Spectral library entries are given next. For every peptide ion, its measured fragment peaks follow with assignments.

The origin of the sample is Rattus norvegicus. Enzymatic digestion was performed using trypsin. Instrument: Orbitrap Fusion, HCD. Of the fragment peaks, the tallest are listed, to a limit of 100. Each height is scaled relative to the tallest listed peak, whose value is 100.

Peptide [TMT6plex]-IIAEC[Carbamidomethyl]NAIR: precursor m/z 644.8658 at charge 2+
133.043 5 Imm-C(cam)
136.076 2
156.113 5
157.133 5
158.092 10 y1-NH3
173.149 3
175.119 46 y1
175.156 2
176.159 6
181.061 2
185.128 3
186.153 4
188.160 8
201.087 2
229.186 2
230.170 100 cleaved tag
248.181 10
258.054 2
271.176 7 y2-NH3
272.070 2
275.081 10
288.203 4 y2
290.081 3
299.171 2 internal-NAI
301.096 2
314.171 3 internal-IAE
315.259 26 a1
328.713 2
342.214 2 y3-NH3
342.270 2
343.254 33 b1
346.118 10 internal-C[Carbamidomethyl]NA
359.240 6 y3
361.118 3 internal-AEC[Carbamidomethyl]
376.276 9
386.113 4
393.234 2
414.181 3
428.344 3 a2
447.314 2
456.257 4 y4-NH3
456.339 25 b2
457.150 3
473.284 4 y4
475.161 5 internal-AEC[Carbamidomethyl]N
499.379 2 a3
501.268 2
501.770 2
525.213 2
527.376 22 b3
540.270 2
546.197 5
558.310 2
578.335 2
581.310 3
589.809 2
599.862 2
614.260 2
615.262 2
616.286 2 y5-NH3
628.422 2 a4
629.426 3
633.314 14 y5
636.853 2
642.254 2
656.418 21 b4
659.282 3
660.284 3
677.336 2
725.440 3
726.443 5
741.444 2
762.356 3 y6
763.358 4
773.372 2
788.455 3 a5
789.456 4
816.449 8 b5
817.451 12
833.393 10 y7
834.396 17
840.487 3
902.497 3 a6
903.500 4
930.491 9 b6
931.495 19
946.477 14 y8
947.479 36
974.537 4
1001.529 3 b7
1002.531 16
1059.559 3
1060.563 14
1087.617 2
1114.577 7
1117.582 5
1130.596 5
1131.599 53
1134.609 24
1135.607 25
Conf.: confident

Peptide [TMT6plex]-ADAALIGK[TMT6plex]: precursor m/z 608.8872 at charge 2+
120.081 2
136.075 3
156.065 2
158.092 2
159.091 2
167.093 1
173.149 7
174.076 5
175.119 5
175.156 3
176.159 4
186.153 6
188.159 8
195.087 4
201.123 2
218.150 2
222.157 2
229.167 2
230.170 100 cleaved tag
230.176 5
240.134 2
248.181 25
253.097 3
258.108 2 internal-DAA
273.212 18 a1
287.192 2
288.203 2
301.207 33 b1
313.243 2
315.156 1
318.233 2
343.161 2
344.249 2
359.212 2
365.239 2
371.193 2 internal-DAAL
372.281 7
375.273 1
376.276 41 y1
390.238 2
400.276 13
404.233 2
416.235 23 b2
417.303 2
418.233 5
425.758 2
433.297 21 y2
442.231 2
443.319 3
447.314 2
459.277 2 a3
473.329 17
475.344 11
487.272 11 b3
493.291 1
503.320 1
508.260 2
515.303 59
530.314 5 a4
546.382 13 y3
558.309 23 b4
558.889 2
572.361 2
572.777 2
589.388 15
599.882 3 precursor-H2O^2
600.376 3 precursor-NH3^2
618.829 1
623.299 2
628.388 13
643.399 5 a5
645.414 2
659.466 7 y4
671.393 21 b5
673.408 2
702.471 22
714.435 7
730.504 4 y5
742.431 29
743.404 5
744.400 6
760.437 1
770.463 3
784.477 8 b6
801.540 7 y6
813.506 5 a7
817.499 12
841.499 12 b7
859.508 5
916.567 15 y7
987.604 12
998.419 2
1040.633 2
1041.619 4
1044.628 2
1058.643 28
1059.641 28
1061.651 18
1062.649 19
1505.476 2
Conf.: confident

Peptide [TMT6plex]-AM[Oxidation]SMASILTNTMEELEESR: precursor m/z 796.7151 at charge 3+
120.081 18
136.076 6
157.097 9
158.093 8 y1-NH3
167.082 5
173.129 12 internal-SI-CO
175.119 29 y1
181.598 33
195.077 6
197.129 9 internal-LT-H2O
199.072 8
201.124 13 internal-SI
212.103 7
213.087 6
215.139 15 internal-LT
216.098 22 internal-TN
226.083 5
227.103 5
230.171 42 cleaved tag
241.083 10 internal-EE-H2O
243.134 8 internal-EL
245.125 11 y2-NH3
258.145 9
259.093 14 internal-EE
261.091 6 internal-ME
262.152 50 y2
286.657 5
295.663 12
299.136 7 internal-TNT-H2O
301.208 14 b1
313.151 7
315.259 5
317.147 9 internal-TNT
319.665 9
327.131 6
333.662 9
343.255 28
356.146 7
369.180 10
372.178 5 internal-EEL
376.277 17
390.134 12 internal-MEE
391.195 32 y3
403.692 9
412.697 6
433.298 5
448.244 10 b2
460.235 7
471.278 11 b3-CH4SO
479.278 6
506.320 39
517.265 9 b3-H2O
520.238 19 y4
535.277 62 b3
574.325 5
602.319 17 b4-CH4SO
605.225 5
633.322 39 y5
638.321 6 a4
645.362 6
666.318 45 b4
673.356 28 b5-CH4SO
693.416 11
709.359 7 a5
731.382 15
733.332 6
733.416 7
737.354 46 b5
742.378 32
760.389 56 b6-CH4SO
762.364 36 y6
778.458 5
806.376 69 b6-H2O
824.387 100 b6
833.464 7
844.463 14
845.476 18
855.459 16
861.458 37
862.462 44
873.395 12 y7-H2O
873.473 17 b7-CH4SO
891.407 46 y7
909.477 8 a7
919.460 22 b7-H2O
937.471 42 b7
965.507 8
986.561 14 b8-CH4SO
992.498 27
993.503 42
1022.449 33 y8
1050.557 10 b8
1106.584 7
1123.498 21 y9
1220.519 7 y10-NH3
1237.541 15 y10
1320.580 8 y11-H2O
1321.567 7 y11-NH3
1338.586 21 y11
1434.646 8 y12-NH3
Conf.: confident